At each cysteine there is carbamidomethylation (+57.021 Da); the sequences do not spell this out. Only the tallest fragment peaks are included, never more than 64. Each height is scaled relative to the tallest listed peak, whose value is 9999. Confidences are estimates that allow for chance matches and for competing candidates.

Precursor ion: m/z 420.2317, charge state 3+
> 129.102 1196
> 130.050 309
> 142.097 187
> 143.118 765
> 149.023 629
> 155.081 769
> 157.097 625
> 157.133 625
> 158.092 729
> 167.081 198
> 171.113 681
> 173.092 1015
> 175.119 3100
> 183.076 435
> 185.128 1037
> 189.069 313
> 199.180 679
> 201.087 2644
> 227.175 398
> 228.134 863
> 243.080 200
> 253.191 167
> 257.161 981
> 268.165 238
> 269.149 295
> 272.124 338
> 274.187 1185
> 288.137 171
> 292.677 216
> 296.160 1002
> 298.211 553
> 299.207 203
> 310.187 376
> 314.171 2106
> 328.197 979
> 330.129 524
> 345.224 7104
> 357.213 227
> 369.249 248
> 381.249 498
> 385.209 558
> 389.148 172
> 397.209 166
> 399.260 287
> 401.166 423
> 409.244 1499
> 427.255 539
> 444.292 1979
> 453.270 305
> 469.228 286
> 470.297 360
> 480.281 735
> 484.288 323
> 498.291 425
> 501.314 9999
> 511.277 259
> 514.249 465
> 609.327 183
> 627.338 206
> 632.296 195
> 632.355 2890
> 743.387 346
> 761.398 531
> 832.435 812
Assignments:
- 129.10: int. GV-CO
- 143.12: int. VA-CO
- 157.10: int. GV
- 157.13: int. AL-CO
- 158.09: y1-NH3
- 171.11: int. VA
- 173.09: a2
- 175.12: y1
- 183.08: b2-H2O
- 185.13: int. AL
- 189.07: int. MG
- 199.18: int. LL-CO
- 201.09: b2
- 227.18: int. LL
- 228.13: int. GVA
- 257.16: y2-NH3
- 274.19: y2
- 288.14: int. MGV
- 296.16: b3-H2O
- 298.21: int. ALL
- 314.17: b3
- 328.20: y3-NH3
- 345.22: y3
- 369.25: int. ALLA
- 389.15: int. AEMG
- 399.26: a4
- 409.24: b4-H2O
- 427.26: b4
- 444.29: y4
- 470.30: a5
- 480.28: b5-H2O
- 484.29: y5-NH3
- 498.29: b5
- 501.31: y5
- 609.33: b6-H2O
- 627.34: b6
- 632.36: y6
- 743.39: y7-H2O
- 761.40: y7
- 832.44: y8
First choice: EALLAEMGVAVR
Assignment confidence: confident, 99%
Theoretical neutral mass: 1257.6751 Da
Precursor error: -1.5 ppm
Matched intensity: 86%
Backbone bonds with an ion: 10 of 11
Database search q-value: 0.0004
Protein: Kinesin-like protein KIF1C (KIF1C, O43896)
Protein positions: 473-484
Residues the ladder does not order: E1-A2

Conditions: Digestion of the proteins employed trypsin. Instrument: Orbitrap Fusion.